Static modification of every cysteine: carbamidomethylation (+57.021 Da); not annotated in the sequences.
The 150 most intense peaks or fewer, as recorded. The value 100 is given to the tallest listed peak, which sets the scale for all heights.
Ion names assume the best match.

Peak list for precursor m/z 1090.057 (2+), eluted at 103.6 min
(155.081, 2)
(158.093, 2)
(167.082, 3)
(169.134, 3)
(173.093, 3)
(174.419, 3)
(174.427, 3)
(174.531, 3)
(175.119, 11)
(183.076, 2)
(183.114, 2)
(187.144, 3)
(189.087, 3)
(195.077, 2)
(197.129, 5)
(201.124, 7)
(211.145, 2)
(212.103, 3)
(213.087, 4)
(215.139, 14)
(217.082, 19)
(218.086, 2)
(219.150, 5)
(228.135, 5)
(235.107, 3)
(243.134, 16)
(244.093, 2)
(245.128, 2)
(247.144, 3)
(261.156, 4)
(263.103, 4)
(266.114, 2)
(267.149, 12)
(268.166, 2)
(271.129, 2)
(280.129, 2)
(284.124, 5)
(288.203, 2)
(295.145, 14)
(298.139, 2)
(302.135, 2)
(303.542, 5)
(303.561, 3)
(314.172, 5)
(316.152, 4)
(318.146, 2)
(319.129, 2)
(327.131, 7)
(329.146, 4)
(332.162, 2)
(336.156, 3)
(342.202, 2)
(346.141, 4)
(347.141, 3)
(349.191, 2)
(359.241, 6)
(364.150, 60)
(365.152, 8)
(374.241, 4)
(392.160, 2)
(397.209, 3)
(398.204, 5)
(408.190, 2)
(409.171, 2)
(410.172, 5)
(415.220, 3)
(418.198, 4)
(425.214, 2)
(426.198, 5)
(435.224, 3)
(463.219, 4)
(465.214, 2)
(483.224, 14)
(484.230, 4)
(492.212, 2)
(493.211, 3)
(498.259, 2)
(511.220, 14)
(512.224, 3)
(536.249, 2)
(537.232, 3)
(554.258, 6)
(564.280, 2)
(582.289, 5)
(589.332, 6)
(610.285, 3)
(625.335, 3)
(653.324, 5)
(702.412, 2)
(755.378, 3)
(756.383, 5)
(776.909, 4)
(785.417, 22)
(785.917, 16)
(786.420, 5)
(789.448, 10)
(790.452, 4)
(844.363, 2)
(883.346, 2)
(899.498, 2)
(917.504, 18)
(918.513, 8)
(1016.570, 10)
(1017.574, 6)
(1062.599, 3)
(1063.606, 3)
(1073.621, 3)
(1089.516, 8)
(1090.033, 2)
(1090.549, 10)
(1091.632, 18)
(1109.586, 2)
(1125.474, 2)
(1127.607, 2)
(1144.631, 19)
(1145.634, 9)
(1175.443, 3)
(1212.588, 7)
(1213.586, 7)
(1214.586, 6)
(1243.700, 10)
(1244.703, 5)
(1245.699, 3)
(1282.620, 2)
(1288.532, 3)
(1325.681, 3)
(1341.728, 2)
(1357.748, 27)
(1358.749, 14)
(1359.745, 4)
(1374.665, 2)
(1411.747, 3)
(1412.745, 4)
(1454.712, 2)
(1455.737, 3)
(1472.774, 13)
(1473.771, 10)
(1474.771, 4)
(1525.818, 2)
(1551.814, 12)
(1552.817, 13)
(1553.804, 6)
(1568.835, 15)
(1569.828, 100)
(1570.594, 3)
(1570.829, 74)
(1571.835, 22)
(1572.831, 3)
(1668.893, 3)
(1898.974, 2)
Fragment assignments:
mz,ion
158.093,y1-NH3+
169.134,int. VP-CO
175.119,y1+
183.114,int. SL-H2O
187.144,int. LT-CO
189.087,a2+
197.129,int. VP
201.124,int. SL
213.087,int. PN(+0.98)
215.139,int. LT
217.082,b2+
218.086,b2+ isotope
219.150,int. FV-CO
228.135,int. VQ
235.107,int. DF-CO
247.144,int. FV
263.103,int. DF
267.149,int. FF-CO
284.124,int. TEA-H2O
288.203,y2+
295.145,int. FF
302.135,int. TEA
314.172,int. EAI
327.131,int. PN(+0.98)N
329.146,int. N(+0.98)NV
336.156,a3+
346.141,b3-H2O+
359.241,y3+
364.150,b3+
365.152,b3+ isotope
410.172,int. DFF
415.220,int. LTEA
426.198,int. VPN(+0.98)N
483.224,a4+
484.230,a4+ isotope
493.211,b4-H2O+
511.220,b4+
512.224,b4+ isotope
554.258,int. PN(+0.98)NVQ
582.289,a5+
589.332,y5+
610.285,b5+
653.324,int. PN(+0.98)NVQV
702.412,y6+
776.909,y14-NH3++
785.417,y14++
785.917,y14++ isotope
786.420,y14++ 2nd isotope
789.448,y7+
790.452,y7+ isotope
899.498,y8-H2O+
917.504,y8+
918.513,y8+ isotope
1016.570,y9+
1017.574,y9+ isotope
1127.607,y10-NH3+
1144.631,y10+
1145.634,y10+ isotope
1243.700,y11+
1244.703,y11+ isotope
1245.699,y11+ 2nd isotope
1357.748,y12+
1358.749,y12+ isotope
1359.745,y12+ 2nd isotope
1455.737,y13-NH3+
1472.774,y13+
1473.771,y13+ isotope
1474.771,y13+ 2nd isotope
1551.814,y14-H2O+
1552.817,y14-H2O+ isotope
1569.828,y14+
1570.829,y14+ isotope
1571.835,y14+ 2nd isotope
1572.831,y14+ 3rd isotope
1668.893,y15+
What it could be:
  TDFFVPN(+0.98)NVQVQSLTEAIR | 0.98
Theoretical neutral mass: 2178.0957 Da
Matched intensity: 74%
Bonds covered: 16 of 18
Order taken from the database: T1-D2, T15-E16

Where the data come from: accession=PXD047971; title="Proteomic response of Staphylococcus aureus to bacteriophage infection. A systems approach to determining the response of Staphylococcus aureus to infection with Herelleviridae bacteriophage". Biological source: Staphylococcus aureus. The digestion used trypsin. MS instrument: Q Exactive HF.